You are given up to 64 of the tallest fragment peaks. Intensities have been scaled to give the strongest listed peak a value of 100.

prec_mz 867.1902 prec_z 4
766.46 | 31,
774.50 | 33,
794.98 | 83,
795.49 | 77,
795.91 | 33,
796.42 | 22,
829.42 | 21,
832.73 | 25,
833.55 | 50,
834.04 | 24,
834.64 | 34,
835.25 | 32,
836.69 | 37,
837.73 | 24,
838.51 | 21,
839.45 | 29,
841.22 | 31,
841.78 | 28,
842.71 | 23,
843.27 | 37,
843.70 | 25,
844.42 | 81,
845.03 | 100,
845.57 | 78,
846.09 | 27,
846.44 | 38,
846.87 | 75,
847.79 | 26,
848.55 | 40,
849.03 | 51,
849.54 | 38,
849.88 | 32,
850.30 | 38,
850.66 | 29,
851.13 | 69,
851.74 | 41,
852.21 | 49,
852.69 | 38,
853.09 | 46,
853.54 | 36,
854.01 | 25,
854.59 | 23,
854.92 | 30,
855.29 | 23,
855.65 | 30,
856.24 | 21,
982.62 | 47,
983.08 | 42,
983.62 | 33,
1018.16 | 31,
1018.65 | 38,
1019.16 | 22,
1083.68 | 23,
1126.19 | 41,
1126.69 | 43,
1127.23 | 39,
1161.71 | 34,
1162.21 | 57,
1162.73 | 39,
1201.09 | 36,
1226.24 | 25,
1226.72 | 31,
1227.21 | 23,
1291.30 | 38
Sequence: FQGSAVLALQEASEAYLVGLFEDTNLC[+57.0215]AIHAK (90%)
Mods: carbamidomethylation on C27; Elemental formula: C155H241N39O49S; Theoretical neutral mass: 3464.7286 Da; Precursor mass error: +0.9 ppm; Share of listed intensity explained: 12%; Neutral mass: 3464.732 Da; Order taken from the database: F1-A8, L9-Q10, S13-E14, L17-E22, D23-K32
Annotated peaks:
| m/z | ion |
|---|---|
| 982.62 | y17²⁺ |
| 1018.16 | y18²⁺ +A |
| 1126.19 | y20²⁺ +SE |
| 1161.71 | y21²⁺ +A |
| 1226.24 | y22²⁺ +E |
| 774.50 | b8 |
| 833.55 | b16²⁺ |
| 1162.73 | b22²⁺ |

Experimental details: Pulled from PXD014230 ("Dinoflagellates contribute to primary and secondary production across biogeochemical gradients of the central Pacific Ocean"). Filters extracted with SDS detergent method; 2 µg peptides injected on Dionex RSLCnano with online 2D active modulation, Orbitrap Fusion, MS1 380-1580 m/z at 240K resolution, data-dependent MS2. The sample: organism: marine plankton community; material: particulate biomass on filter; setting: 200 m depth; station: 5. Protein cleavage by trypsin. Instrument for these spectra: Orbitrap Fusion. Fragment masses are of low resolution, good to about 0.5 m/z.